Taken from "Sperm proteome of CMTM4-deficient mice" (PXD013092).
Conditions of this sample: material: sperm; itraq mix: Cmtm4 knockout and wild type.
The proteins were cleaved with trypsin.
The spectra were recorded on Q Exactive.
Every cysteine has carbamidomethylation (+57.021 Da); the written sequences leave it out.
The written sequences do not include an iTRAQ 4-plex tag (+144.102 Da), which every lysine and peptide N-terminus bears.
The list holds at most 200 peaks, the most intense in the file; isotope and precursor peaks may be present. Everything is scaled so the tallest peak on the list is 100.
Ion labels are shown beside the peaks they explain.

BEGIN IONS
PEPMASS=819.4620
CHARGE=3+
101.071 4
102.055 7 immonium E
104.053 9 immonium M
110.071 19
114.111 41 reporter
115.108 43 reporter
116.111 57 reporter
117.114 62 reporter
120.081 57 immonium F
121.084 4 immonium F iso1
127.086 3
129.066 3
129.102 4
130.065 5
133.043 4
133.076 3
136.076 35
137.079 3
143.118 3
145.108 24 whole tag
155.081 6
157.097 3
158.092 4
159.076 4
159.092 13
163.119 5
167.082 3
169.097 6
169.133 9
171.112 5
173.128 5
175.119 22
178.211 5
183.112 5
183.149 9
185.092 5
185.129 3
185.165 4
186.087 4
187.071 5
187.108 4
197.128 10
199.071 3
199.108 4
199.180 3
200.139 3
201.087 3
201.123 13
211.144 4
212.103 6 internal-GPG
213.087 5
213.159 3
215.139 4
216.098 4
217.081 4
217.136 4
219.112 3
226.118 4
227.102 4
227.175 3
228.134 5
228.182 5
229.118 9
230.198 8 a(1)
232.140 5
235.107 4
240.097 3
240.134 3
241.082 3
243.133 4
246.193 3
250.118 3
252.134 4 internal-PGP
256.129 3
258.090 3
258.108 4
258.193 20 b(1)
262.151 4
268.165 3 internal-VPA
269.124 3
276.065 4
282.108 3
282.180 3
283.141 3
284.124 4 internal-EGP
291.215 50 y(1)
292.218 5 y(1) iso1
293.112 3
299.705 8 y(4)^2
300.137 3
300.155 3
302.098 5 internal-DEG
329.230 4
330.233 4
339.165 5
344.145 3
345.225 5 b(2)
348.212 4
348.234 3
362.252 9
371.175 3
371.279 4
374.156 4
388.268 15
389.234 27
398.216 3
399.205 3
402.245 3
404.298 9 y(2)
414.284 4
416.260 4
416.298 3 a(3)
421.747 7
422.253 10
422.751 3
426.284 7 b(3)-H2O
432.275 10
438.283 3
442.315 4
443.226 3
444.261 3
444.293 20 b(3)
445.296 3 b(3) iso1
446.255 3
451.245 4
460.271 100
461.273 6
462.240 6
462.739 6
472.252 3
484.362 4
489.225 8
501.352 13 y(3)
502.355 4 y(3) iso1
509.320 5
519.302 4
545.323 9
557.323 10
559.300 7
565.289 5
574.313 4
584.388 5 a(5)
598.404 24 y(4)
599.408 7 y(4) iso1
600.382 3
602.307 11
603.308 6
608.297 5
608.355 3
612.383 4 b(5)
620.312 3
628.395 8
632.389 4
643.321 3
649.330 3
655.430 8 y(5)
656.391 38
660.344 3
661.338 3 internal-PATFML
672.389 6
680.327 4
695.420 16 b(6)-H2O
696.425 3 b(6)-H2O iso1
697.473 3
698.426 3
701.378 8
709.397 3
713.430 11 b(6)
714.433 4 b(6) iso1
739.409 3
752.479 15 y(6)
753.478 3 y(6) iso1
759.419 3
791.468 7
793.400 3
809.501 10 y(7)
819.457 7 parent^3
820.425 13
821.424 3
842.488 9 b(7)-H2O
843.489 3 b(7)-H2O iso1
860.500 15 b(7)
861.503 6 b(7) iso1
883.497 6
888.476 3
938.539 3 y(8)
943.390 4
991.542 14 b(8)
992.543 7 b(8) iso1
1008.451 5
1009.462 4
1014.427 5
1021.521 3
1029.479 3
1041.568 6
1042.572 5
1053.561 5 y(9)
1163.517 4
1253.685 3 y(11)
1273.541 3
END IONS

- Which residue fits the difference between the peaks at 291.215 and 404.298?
  Gap of 113.083 observed, consistent with residue mass 113.084 for leucine or isoleucine (L/I).

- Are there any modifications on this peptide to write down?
  Negative.

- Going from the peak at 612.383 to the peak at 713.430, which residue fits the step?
  The gap is 101.047, which matches threonine (T), residue mass 101.048.

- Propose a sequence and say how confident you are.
  #1 LSVPATFMLVSLDEGPGPPIK (0.99)